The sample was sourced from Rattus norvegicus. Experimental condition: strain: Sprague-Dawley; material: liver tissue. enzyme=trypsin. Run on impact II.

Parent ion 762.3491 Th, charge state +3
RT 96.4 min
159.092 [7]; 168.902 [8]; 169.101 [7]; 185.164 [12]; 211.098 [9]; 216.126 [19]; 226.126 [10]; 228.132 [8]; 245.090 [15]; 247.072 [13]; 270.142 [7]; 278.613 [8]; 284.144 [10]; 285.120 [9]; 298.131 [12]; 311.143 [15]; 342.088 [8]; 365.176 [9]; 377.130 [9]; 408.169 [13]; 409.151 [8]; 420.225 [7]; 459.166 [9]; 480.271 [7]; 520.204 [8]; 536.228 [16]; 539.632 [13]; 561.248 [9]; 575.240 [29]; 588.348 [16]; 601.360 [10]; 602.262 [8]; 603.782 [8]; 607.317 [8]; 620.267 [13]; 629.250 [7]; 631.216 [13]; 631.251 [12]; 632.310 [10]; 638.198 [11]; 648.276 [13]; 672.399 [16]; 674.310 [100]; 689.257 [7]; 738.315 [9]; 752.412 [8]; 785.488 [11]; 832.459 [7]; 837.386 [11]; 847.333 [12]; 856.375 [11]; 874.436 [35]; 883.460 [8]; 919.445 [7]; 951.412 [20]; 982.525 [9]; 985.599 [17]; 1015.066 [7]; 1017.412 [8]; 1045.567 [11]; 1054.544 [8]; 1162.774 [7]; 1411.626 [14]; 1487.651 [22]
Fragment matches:
674.310  y6
874.436  b7
951.412  y8
1411.626  y12
648.276  b5
631.251  b5-NH3
837.386  y7
377.130  internal-MMN
409.151  internal-MNY
1054.544  b9-H2O
159.092  imm W
Call: QEFGWILPTMMNYPPSDMK
Match confidence: 90%
Modifications: none | Chemical formula: C104H153N23O29S3 | Bond coverage: 5 of 18 | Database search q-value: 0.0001 | Neutral mass: 2284.025 Da | Residues whose order the peaks leave open: Q1-W5, P8-M11, P14-K19